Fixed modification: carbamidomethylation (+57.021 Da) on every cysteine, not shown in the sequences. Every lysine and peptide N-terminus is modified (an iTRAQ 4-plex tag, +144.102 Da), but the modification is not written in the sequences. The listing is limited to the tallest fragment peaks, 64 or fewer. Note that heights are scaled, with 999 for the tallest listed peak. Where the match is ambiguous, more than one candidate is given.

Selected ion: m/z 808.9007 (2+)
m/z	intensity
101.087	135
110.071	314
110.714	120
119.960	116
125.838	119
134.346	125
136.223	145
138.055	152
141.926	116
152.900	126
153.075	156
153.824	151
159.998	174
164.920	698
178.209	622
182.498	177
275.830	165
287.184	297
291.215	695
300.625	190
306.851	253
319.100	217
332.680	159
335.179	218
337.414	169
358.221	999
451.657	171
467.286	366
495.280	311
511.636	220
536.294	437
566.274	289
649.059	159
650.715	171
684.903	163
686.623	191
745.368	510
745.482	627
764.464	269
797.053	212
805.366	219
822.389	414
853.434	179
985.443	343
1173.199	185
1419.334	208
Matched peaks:
y1	291.215
y3	566.274
y6	822.389
b2	287.184
b3	358.221
b4	495.280
y6-NH3	805.366
a4	467.286
imm H	110.071
Candidates, best first: {"AAAHHYGAQCDK": "90%"}
Modified residues: only the fixed ones
Elemental formula: C63[13C]6H105N21[15N]2O20S
Theoretical neutral mass: 1615.7769 Da
Explained intensity: 31%
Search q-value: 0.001
From protein: NADH dehydrogenase [ubiquinone] 1 alpha subcomplex subunit 8 (Ndufa8, Q9DCJ5)

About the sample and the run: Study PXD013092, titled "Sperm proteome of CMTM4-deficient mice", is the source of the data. The sample was obtained from Mus musculus. Sample conditions: material: sperm; itraq mix: Cmtm4 knockout and wild type. enzyme=trypsin. Instrument: Q Exactive.